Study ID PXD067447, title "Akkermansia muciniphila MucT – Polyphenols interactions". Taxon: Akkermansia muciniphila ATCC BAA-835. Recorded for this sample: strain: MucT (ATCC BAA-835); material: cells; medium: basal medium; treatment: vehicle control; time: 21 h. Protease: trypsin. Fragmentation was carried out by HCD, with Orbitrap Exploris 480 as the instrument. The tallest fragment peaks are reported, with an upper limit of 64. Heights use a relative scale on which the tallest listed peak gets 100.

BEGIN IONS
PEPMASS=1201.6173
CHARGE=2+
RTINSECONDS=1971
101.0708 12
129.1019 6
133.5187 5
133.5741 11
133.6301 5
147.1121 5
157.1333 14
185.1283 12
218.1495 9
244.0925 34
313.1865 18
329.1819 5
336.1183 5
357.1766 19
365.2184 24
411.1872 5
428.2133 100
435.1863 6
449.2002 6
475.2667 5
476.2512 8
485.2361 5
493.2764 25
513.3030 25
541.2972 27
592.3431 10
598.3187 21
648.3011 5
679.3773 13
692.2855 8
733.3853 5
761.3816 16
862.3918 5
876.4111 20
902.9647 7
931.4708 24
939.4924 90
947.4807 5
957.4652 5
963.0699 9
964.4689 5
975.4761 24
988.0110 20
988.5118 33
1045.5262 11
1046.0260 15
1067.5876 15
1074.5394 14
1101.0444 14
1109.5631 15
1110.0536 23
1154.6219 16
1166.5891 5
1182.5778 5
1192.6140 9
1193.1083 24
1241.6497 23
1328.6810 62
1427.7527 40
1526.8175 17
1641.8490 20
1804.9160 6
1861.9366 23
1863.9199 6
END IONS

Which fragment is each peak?
101.0708,imm. Q
129.1019,y1-H2O+
147.1121,y1+
157.1333,a2+
185.1283,b2+
218.1495,y2+
244.0925,internal QD
313.1865,b3+
336.1183,internal GYD
357.1766,internal IQD
365.2184,y3+
411.1872,b4-NH3+
428.2133,b4+
435.1863,internal GYDV
449.2002,internal DIGY
475.2667,y4-H2O+
476.2512,y4-NH3+
493.2764,y4+
513.3030,a5+
541.2972,b5+
592.3431,y5+
598.3187,b6+
679.3773,y6+
733.3853,a7+
761.3816,b7+
876.4111,b8+
902.9647,y16++
931.4708,y17++
939.4924,y8+
947.4807,a9+
957.4652,b9-H2O+
975.4761,b9+
988.0110,y18++
988.5118,y18++ isotope
1045.5262,y19++
1046.0260,y19++ isotope
1067.5876,y9+
1074.5394,b10+
1101.0444,y20-NH3++
1109.5631,y20++
1154.6219,y10+
1192.6140,prec-H2O++
1193.1083,prec-NH3++
1241.6497,y11+
1328.6810,y12+
1427.7527,y13+
1526.8175,y14+
1641.8490,y15+
1804.9160,y16+
1861.9366,y17+

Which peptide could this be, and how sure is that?
1) AIQDIGYDVVSSSKPYSVQFAK | 0.99

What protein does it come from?
ATP-grasp domain-containing protein (Amuc_0730, B2UQ32), residues 52 to 73.

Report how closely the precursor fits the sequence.
We calculate m/z 1201.6155, so the error is +1.5 ppm.